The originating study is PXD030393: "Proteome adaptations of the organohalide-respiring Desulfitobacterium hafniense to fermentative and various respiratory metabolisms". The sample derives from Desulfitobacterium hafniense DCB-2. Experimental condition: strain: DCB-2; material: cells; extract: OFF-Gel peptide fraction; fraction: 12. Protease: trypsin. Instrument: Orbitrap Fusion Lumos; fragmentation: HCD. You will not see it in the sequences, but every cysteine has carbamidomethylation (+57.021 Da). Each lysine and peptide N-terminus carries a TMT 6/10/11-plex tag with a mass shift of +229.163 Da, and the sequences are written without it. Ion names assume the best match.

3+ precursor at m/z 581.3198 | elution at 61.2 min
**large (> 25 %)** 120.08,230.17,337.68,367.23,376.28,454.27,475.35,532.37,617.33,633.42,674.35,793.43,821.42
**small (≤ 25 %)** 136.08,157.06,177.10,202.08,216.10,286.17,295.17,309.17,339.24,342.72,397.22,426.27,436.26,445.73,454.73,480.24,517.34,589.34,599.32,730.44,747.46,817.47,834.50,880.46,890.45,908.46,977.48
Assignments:
ion	m/z
y1 +K	376.28
y2 +V	475.35
y3 +G	532.37
y4 +T	633.42
y5 +N	747.46
y6 +S	834.50
b1 +H	367.23
b2 +S	454.27
b3 +Y	617.33
b3++	309.17
b4 +G	674.35
b4++	337.68
b5 +F	821.42
b6 +S	908.46
b6++	454.73
y5-NH3	730.44
y6-NH3	817.47
b2-H2O	436.26
b3-H2O	599.32
b6-H2O	890.45
b6-H2O++	445.73
b7-H2O	977.48
a1	339.24
a2	426.27
a3	589.34
a5	793.43
a6	880.46
internal-SN	202.08
internal-NT	216.10
imm(F)	120.08
imm(Y)	136.08
tag ion	230.17
Proposed peptide: HSYGFSSNTGVK
Estimated confidence: high
PTMs: only the fixed ones; Calculated mass: 1740.9201 Da; Precursor mass error: +10.0 ppm; Protein: Transcriptional regulator, LysR family (Dhaf_1148, B8G0Z2); Location: 217-228; Measured neutral mass: 1740.938 Da; Order taken from the database: none